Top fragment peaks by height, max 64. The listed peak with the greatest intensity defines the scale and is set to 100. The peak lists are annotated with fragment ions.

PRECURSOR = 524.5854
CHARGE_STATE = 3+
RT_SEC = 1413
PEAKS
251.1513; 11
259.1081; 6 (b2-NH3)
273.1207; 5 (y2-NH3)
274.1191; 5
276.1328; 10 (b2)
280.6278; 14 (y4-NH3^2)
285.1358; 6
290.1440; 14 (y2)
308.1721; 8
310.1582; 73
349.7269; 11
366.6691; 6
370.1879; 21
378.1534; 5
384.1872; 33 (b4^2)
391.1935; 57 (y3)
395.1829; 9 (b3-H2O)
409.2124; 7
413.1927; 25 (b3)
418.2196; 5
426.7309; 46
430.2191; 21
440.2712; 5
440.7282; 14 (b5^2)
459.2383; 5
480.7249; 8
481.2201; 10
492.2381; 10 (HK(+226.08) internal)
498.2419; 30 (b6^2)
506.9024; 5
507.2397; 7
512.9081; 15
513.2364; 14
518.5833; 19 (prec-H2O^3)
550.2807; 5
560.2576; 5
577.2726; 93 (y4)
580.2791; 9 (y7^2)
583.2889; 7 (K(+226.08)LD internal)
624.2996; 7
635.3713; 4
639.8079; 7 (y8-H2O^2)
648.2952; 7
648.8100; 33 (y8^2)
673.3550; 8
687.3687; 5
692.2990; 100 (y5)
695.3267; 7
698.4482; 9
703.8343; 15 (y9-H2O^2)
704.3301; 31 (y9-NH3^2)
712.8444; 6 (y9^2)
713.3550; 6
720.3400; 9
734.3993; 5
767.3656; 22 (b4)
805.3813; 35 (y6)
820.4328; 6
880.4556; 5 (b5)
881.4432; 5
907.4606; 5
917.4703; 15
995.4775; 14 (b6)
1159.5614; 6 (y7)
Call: FQHK(+226.08)LDWTDR
Probability: 90%
Not ruled out: none in contention
Molecular formula: C71H102N20O19S; Monoisotopic mass: 1570.7351 Da; Share of listed intensity explained: 61%; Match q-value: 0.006; Precursor neutral mass: 1570.734 Da; Cleavage: one end was not made by the enzyme; Residues the ladder does not order: D9-R10

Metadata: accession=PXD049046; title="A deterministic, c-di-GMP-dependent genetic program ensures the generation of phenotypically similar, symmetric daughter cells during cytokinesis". The sample was taken from Myxococcus xanthus. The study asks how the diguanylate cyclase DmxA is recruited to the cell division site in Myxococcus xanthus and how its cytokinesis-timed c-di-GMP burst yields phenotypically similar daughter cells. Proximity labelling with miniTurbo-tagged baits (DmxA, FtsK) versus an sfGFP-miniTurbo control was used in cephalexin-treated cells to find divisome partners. Digestion protease: trypsin. Precursors were fragmented using HCD; instrument: Orbitrap Exploris 480.